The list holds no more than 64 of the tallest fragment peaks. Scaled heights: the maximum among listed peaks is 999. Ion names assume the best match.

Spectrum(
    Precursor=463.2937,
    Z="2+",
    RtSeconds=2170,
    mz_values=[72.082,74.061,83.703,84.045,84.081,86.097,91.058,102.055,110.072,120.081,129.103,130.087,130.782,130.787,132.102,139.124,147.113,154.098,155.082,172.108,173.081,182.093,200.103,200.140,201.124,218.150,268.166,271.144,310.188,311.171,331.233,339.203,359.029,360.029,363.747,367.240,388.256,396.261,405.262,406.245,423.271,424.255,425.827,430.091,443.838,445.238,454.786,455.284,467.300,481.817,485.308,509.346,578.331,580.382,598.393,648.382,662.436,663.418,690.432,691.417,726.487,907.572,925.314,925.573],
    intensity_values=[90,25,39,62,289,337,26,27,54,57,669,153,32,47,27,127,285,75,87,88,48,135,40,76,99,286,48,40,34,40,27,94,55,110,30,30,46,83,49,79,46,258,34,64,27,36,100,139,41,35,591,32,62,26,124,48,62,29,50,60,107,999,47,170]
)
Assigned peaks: 129.103 = y1-H2O, 485.308 = y5, 86.097 = imm(L/I), 84.081 = imm(K-NH3), 218.150 = y2, 147.113 = y1, 424.255 = b4-NH3, 130.087 = y1-NH3, 182.093 = b2-H2O, 598.393 = y6, 726.487 = y7, 454.786 = prec-NH3++, 201.124 = y2-NH3, 339.203 = int. PGIA, 172.108 = a2, 155.082 = int. PG, 396.261 = int. KLPG, 200.140 = y2-H2O, 578.331 = b6-NH3, 84.045 = imm(Q-NH3), 691.417 = b7-NH3, 690.432 = b7-H2O, 268.166 = int. LPG, 423.271 = b4-H2O, 388.256 = y4, 200.103 = b2, 311.171 = b3-NH3, 310.188 = b3-H2O, 363.747 = y7++, 331.233 = y3
Sequence: QAKLPGIAK
Assignment confidence: 0.99
Other candidates: nothing close
Monoisotopic mass: 924.5757 Da | Precursor mass error: -3.0 ppm | Explained intensity: 61% | Bonds covered: 7 of 8 | From protein: Reticulon-3 (RTN3, O95197) | Protein positions: 1020-1028 | Observed mass: 924.573 Da

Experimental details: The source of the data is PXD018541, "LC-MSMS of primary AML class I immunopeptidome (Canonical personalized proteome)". The sample analysed here came from Homo sapiens. Recorded for this sample: material: leukemic blasts; clinical group: acute myeloid leukemia; extract: MHC class I peptides. These peptides were analyzed without prior protease digestion. The measurements were made on Q Exactive HF.